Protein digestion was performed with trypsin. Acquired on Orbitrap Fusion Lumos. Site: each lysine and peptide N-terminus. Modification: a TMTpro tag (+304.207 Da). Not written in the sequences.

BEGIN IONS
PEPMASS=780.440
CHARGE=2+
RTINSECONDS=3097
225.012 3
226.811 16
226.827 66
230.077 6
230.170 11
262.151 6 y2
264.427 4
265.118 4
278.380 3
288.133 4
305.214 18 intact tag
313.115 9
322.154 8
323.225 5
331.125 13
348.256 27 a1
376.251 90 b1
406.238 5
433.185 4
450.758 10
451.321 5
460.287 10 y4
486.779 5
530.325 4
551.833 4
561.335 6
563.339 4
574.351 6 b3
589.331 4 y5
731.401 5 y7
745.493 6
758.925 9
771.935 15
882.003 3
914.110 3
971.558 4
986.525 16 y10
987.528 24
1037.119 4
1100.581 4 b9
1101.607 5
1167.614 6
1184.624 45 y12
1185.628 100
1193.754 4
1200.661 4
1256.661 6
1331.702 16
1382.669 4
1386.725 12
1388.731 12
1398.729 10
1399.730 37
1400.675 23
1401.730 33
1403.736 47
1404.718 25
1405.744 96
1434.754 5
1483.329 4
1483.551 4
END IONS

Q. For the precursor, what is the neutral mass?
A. With 1.00728 as the proton mass, (m/z − 1.00728) × 2 = 1558.865 Da.

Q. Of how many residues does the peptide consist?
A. Number of residues: 13.

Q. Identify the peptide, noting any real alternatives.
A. APTPSAAAEVVSR [0.99]

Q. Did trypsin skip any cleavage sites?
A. It has none.